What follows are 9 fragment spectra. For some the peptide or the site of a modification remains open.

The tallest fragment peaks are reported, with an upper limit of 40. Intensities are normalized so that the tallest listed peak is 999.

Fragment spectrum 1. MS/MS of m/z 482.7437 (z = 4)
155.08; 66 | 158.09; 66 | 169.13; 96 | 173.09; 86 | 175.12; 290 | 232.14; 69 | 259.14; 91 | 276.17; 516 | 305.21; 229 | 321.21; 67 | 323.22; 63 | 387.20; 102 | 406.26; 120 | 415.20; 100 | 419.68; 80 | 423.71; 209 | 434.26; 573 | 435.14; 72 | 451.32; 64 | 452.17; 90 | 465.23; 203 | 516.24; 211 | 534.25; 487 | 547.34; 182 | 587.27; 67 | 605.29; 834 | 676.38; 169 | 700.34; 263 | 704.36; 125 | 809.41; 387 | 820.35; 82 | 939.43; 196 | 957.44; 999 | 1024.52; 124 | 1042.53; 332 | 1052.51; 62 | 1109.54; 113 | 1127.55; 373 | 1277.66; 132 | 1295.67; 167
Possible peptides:
1) [+304.2071]-ELEEQLGPVAEETR + an aluminium ion in place of three protons (+23.958 Da) (site open) | good
Neutral mass: 1926.946 Da
Ions assigned: 155.08 int. GP, 158.09 y1-NH3, 175.12 y1, 259.14 y2-NH3, 276.17 y2, 305.21 cleaved tag, 387.20 y3-H2O, 406.26 a1, 434.26 b1, 516.24 y4-H2O, 534.25 y4, 547.34 b2, 587.27 y5-H2O, 605.29 y5, 700.34 b3, 704.36 y6, 939.43 b5-H2O, 957.44 b5, 1052.51 b6-H2O, 1109.54 b7-H2O, 1127.55 b7

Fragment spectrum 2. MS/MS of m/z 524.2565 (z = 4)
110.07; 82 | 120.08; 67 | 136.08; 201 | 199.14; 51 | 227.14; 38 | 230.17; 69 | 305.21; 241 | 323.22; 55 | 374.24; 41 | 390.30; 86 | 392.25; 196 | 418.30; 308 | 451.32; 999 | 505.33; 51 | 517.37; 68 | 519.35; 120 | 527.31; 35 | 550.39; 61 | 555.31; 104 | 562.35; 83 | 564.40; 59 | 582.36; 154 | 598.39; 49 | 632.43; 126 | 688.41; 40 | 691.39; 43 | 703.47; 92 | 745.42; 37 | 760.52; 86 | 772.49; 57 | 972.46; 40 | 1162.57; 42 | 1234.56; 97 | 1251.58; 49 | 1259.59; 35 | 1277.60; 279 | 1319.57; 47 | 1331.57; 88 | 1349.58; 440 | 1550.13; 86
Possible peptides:
1) [+304.2071]-LVSSENFDDYMK[+304.2071] and a calcium ion in place of two protons (+37.947 Da), position not fixed by the fragments | good
Neutral mass: 2092.997 Da
Ions assigned: 120.08 immonium F, 136.08 immonium Y, 305.21 cleaved tag, 390.30 a1, 418.30 b1, 451.32 y1, 517.37 b2, 582.36 y2, 745.42 y3, 972.46 b6, 1234.56 b8, 1331.57 b9-H2O, 1349.58 b9

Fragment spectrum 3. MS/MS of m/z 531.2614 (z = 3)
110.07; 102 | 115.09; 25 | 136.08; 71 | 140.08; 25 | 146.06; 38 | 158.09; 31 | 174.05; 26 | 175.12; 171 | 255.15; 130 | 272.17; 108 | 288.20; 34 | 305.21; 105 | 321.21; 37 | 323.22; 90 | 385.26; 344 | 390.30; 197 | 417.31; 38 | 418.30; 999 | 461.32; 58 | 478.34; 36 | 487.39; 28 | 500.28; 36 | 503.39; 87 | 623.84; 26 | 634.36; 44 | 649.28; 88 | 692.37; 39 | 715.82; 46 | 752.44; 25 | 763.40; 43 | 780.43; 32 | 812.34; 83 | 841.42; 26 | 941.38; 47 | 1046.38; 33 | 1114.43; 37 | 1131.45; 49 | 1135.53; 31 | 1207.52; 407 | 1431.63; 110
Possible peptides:
1) [+304.2071]-RW[+3.9949]EYC[+45.9877]DIPR | tentative
Neutral mass: 1590.762 Da
Ions assigned: 136.08 immonium Y, 158.09 y1-NH3, 175.12 y1, 255.15 y2-NH3, 272.17 y2, 305.21 cleaved tag, 385.26 y3, 461.32 b1, 500.28 y4, 634.36 b2-NH3, 649.28 y5, 752.44 a3, 763.40 b3-NH3, 780.43 b3, 812.34 y6, 941.38 y7, 1114.43 y8-NH3, 1131.45 y8, 1207.52 b6

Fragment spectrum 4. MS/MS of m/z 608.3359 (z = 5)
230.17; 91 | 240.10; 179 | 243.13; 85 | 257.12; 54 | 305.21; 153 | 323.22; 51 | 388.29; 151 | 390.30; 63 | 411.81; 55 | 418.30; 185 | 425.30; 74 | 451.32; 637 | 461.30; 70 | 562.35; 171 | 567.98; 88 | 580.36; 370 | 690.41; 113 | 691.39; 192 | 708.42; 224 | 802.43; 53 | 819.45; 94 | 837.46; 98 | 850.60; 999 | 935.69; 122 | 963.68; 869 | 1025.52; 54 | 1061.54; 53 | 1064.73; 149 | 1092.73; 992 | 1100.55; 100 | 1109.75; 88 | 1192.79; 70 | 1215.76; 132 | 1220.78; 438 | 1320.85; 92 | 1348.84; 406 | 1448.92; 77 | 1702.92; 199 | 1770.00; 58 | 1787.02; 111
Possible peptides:
1) [+304.2071]-IK[+304.2071]LEQQVDDLEGSLEQEK[+304.2071] plus an aluminium ion in place of three protons (+23.958 Da), site not determined | good
Neutral mass: 3036.643 Da
Ions assigned: 243.13 int. LE, 257.12 int. QQ, 305.21 cleaved tag, 390.30 a1, 418.30 b1, 451.32 y1, 562.35 y2-H2O, 580.36 y2, 690.41 y3-H2O, 691.39 y3-NH3, 708.42 y3, 850.60 b2, 935.69 a3, 963.68 b3, 1061.54 y6, 1064.73 a4, 1092.73 b4, 1100.55 y7-H2O, 1192.79 a5, 1220.78 b5, 1320.85 a6, 1348.84 b6

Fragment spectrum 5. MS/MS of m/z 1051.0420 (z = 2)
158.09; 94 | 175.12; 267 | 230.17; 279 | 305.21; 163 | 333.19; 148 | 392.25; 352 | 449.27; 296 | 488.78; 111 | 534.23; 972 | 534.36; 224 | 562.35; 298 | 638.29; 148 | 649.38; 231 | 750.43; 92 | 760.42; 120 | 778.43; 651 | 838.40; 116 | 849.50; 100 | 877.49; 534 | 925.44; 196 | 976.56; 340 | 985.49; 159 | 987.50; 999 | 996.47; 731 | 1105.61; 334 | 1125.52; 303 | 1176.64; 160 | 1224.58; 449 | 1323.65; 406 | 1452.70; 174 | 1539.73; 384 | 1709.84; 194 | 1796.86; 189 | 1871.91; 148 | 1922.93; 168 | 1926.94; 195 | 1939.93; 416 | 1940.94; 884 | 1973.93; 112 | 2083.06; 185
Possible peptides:
1) [+304.2071]-SGLSEVVEASSLSW[+31.9898]GTR | good
Precursor error: +1.7 ppm; Cleavages seen: 13 of 16; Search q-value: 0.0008; Neutral mass: 2100.069 Da; Order not shown by the fragments: S11-L12, S13-W14, G15-T16
Ions assigned: 158.09 y1-NH3, 175.12 y1, 305.21 cleaved tag, 333.19 y3, 392.25 b1, 449.27 b2, 534.23 y4-NH3, 534.36 a3, 562.35 b3, 638.29 y5, 649.38 b4, 750.43 a5, 760.42 b5-H2O, 778.43 b5, 838.40 y7, 849.50 a6, 877.49 b6, 925.44 y8, 976.56 b7, 996.47 y9, 1105.61 b8, 1125.52 y10, 1176.64 b9, 1224.58 y11, 1323.65 y12, 1452.70 y13, 1539.73 y14, 1709.84 y16

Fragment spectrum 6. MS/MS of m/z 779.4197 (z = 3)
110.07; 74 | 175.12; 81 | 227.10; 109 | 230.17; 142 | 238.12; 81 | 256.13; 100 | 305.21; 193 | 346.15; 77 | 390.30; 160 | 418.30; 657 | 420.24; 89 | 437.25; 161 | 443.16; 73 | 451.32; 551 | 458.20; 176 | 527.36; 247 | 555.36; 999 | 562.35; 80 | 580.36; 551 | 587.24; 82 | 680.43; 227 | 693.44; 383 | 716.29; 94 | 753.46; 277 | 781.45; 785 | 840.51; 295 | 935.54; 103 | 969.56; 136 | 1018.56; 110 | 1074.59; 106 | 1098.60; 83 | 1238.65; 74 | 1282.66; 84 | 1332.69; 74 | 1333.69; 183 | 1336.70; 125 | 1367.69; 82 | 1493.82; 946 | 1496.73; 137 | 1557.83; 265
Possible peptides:
1) [+304.2071]-IHPEPGTW[+15.9949]EEFLEK[+304.2071] | tentative
2) [+304.2071]-IHPEP[+15.9949]GTWEEFLEK[+304.2071] | speculative
Same sequence; the site is what is uncertain.
Neutral mass: 2335.237 Da
Ions assigned, taking the likeliest candidate: 110.07 immonium H, 227.10 int. PE, 238.12 int. PGT-H2O, 256.13 int. PGT, 305.21 cleaved tag, 390.30 a1, 418.30 b1, 451.32 y1, 458.20 int. PGTW[+15.9949], 527.36 a2, 555.36 b2, 562.35 y2-H2O, 580.36 y2, 587.24 int. PGTW[+15.9949]E, 693.44 y3, 716.29 int. PGTW[+15.9949]EE, 753.46 a4, 781.45 b4, 840.51 y4, 969.56 y5, 1018.56 b7-H2O, 1098.60 y6, 1238.65 b8, 1282.66 y7-H2O, 1367.69 b9, 1496.73 b10

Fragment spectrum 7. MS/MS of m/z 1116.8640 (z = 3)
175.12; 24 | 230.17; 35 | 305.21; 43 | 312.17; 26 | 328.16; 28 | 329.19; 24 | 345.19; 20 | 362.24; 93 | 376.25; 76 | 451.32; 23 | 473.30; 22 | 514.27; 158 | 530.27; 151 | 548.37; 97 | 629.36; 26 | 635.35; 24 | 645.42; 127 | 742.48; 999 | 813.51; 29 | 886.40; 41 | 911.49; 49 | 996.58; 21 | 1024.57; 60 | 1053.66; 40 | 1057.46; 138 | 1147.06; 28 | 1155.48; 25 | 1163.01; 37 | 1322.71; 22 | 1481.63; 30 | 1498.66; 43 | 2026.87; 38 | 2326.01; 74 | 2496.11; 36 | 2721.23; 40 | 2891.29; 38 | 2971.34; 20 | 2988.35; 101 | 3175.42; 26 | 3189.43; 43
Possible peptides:
1) [+304.2071]-GPP[+15.9949]GPQGLP[+15.9949]GQP[+15.9949]GTAGEP[+15.9949]GRDGNPGSDGQP[+15.9949]GR | speculative
2) [+304.2071]-GPP[+15.9949]GPQGLP[+15.9949]GQP[+15.9949]GTAGEP[+15.9949]GRDGNP[+15.9949]GSDGQPGR | speculative
Same sequence; the site is what is uncertain.
Neutral mass: 3347.570 Da
Ions assigned, taking the likeliest candidate: 175.12 y1, 305.21 cleaved tag, 328.16 y3-NH3, 345.19 y3, 362.24 b1, 530.27 y5, 629.36 b4, 886.40 y9, 911.49 b7, 996.58 a8, 1024.57 b8, 1057.46 y11, 1163.01 y24++, 1322.71 b11, 1481.63 y15-NH3, 1498.66 y15, 2026.87 y21

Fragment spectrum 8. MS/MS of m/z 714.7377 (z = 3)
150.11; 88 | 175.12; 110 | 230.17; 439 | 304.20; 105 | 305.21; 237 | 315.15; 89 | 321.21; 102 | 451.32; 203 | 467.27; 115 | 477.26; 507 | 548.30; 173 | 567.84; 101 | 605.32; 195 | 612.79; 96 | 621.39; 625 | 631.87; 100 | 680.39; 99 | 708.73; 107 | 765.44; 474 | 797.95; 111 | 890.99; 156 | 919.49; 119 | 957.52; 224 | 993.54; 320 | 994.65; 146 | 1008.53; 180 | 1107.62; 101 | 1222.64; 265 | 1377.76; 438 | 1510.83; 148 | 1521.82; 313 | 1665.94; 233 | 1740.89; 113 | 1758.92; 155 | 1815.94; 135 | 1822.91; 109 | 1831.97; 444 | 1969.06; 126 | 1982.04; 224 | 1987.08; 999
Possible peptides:
1) [+304.2071]-GDAGPK[+304.2071]GADGSP[+15.9949]GK[+304.2071] | fair
Neutral mass: 2141.191 Da
Ions assigned: 305.21 cleaved tag, 451.32 y1, 477.26 b2, 548.30 b3, 567.84 b6++, 605.32 b4, 621.39 y3, 631.87 b8++, 708.73 p-H2O+++, 765.44 y5, 797.95 y11++, 890.99 y13++, 1008.53 y8, 1377.76 b9, 1521.82 b11, 1665.94 y12

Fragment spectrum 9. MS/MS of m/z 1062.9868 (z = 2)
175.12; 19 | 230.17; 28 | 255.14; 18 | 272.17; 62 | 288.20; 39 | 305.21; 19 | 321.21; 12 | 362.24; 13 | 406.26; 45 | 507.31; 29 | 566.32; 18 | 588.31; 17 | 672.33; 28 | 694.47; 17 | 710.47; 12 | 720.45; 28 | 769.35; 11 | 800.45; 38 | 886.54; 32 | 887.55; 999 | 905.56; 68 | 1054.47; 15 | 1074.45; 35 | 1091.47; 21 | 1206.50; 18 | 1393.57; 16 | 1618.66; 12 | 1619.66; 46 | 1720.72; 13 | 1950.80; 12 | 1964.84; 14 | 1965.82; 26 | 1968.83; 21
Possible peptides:
1) [+304.2071]-TTPEADDW[+31.9898]SNPSSEPR | tentative
Neutral mass: 2123.959 Da
Ions assigned: 175.12 y1, 255.14 y2-NH3, 272.17 y2, 305.21 cleaved tag, 406.26 b1, 507.31 b2, 672.33 y6, 769.35 y7-NH3, 1054.47 p-NH3++, 1074.45 y9-NH3, 1091.47 y9, 1206.50 y10, 1618.66 y14

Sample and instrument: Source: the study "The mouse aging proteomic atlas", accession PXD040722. The sample is from Mus musculus. Digestion of the proteins employed trypsin. The instrument was Orbitrap Fusion Lumos.